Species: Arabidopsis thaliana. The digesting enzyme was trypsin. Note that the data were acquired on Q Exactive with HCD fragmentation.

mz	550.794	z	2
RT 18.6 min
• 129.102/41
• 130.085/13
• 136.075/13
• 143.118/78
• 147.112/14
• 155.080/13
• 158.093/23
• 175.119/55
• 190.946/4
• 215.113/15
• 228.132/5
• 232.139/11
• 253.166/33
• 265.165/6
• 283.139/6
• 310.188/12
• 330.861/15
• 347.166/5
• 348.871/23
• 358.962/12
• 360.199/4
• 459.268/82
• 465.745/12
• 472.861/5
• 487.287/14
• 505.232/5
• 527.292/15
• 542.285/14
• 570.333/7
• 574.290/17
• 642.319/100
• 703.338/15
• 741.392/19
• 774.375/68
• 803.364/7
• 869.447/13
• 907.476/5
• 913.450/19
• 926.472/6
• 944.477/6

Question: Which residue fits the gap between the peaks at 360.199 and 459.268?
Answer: For a gap of 99.069, the match is valine (V), with residue mass 99.068.

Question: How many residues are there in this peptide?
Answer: The peptide is 9 residues long.

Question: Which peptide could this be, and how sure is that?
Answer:
#1 (cam)-LRAEDVQGR - 0.90

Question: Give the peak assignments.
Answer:
| m/z | ion |
|---|---|
| 143.118 | a1 |
| 158.093 | y1-NH3 |
| 175.119 | y1 |
| 215.113 | y2-NH3 |
| 228.132 | int(VQ) |
| 232.139 | y2 |
| 310.188 | b2-NH3 |
| 360.199 | y3 |
| 459.268 | y4 |
| 465.745 | y8(2+) |
| 527.292 | b4 |
| 542.285 | precursor-NH3(2+) |
| 574.290 | y5 |
| 642.319 | b5 |
| 703.338 | y6 |
| 741.392 | b6 |
| 774.375 | y7 |
| 869.447 | b7 |
| 913.450 | y8-NH3 |
| 926.472 | b8 |

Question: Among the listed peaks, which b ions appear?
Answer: b4, b5, b6, b7 and b8.

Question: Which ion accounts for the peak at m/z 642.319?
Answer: That's b5 at m/z 642.319, in other words the first 5 residues (LRAED), charge 1+.

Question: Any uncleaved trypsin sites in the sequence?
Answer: Uncut after R2; total 1.